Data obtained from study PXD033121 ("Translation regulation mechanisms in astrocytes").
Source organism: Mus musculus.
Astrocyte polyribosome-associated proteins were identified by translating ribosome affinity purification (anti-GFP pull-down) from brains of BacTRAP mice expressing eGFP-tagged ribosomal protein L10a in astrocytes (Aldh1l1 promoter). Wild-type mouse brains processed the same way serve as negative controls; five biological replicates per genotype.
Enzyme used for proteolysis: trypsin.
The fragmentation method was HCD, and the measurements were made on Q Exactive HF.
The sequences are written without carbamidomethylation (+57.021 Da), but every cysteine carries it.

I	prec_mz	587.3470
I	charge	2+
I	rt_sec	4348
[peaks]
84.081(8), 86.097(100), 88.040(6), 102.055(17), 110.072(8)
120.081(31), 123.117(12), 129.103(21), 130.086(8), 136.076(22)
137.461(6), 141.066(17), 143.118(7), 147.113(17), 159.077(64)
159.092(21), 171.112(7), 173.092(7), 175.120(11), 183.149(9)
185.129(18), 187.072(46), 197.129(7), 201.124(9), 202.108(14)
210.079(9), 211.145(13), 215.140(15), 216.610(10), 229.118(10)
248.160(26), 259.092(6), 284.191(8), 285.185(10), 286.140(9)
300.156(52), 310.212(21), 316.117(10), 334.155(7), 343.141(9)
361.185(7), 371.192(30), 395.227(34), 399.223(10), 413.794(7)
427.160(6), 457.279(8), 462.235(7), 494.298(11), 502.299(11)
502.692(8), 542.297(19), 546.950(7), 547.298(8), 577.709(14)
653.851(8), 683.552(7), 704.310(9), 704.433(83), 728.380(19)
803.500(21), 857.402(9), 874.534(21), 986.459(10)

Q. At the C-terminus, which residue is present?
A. Lysine, symbol K.

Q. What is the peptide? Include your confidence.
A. ADIAVPLVFTK
Confidence in the match: 0.99

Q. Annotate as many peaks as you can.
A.
immonium K-NH3 84.081
immonium L/I 86.097
immonium D 88.040
immonium F 120.081
y1-H2O 129.103
y1-NH3 130.086
int(AV-CO) 143.118
y1 147.113
a2 159.077
int(AV) 171.112
int(PL-CO) 183.149
int(IA) 185.129
b2 187.072
int(VP) 197.129
int(DI-CO) 201.124
int(PL) 211.145
int(DI) 229.118
y2 248.160
b3 300.156
int(VPL) 310.212
b4 371.192
y3 395.227
int(DIAV) 399.223
int(PLVF) 457.279
y4 494.298
y6 704.433
y7 803.500
y8 874.534

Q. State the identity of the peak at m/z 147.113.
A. m/z 147.113 is labelled y1, which refers to the last residue (K), charge 1+.